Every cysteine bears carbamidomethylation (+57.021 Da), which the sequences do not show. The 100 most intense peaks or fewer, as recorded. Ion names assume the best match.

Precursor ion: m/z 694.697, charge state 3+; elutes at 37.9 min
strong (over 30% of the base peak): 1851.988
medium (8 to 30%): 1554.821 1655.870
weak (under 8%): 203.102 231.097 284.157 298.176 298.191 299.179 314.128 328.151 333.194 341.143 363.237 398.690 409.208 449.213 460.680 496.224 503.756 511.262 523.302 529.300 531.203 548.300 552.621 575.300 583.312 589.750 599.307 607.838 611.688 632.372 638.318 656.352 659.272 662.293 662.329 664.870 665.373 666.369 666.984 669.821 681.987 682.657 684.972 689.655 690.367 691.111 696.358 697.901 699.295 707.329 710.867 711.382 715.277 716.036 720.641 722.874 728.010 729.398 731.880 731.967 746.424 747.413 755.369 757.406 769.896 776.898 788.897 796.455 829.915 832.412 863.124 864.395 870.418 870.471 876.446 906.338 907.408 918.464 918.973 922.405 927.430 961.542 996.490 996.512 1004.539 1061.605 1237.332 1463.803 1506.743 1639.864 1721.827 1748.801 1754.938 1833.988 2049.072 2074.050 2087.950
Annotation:
876.446  y8
1004.539  y9 +K
664.870  y12(2+) +NPL
1554.821  y14 +PE
1655.870  y15 +T
1754.938  y16 +V
1851.988  y17 +P
231.097  b2 +TE
328.151  b3 +P
656.352  y12-NH3(2+)
1833.988  y17-H2O
409.208  b4-H2O
203.102  a2
298.176  internal-PVT
341.143  internal-PEN
638.318  internal-PVTPEN
665.373  y12(2+) iso1
Proposed peptides:
- TEPVTPENPLKDGELAIMK (90%)
Modifications: none
Elemental formula: C91H152N22O31S
Explained intensity: 70%
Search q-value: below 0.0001
Protein: Isocitrate lyase (CCNA_01841, A0A0H3C983)
Residues: 293-311
Order taken from the database: T1-E2, P6-E7, N8-L10, D12-K19

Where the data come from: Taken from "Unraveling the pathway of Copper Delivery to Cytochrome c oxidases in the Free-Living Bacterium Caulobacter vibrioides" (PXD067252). This one is from Caulobacter vibrioides NA1000. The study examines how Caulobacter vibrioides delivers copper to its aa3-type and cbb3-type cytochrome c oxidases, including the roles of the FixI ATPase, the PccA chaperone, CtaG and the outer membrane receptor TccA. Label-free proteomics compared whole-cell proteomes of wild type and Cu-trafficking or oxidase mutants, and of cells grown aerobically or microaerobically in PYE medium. Conditions of this sample: strain: NA1000; material: whole cells. For digestion, trypsin was used. Spectrometer: timsTOF Pro.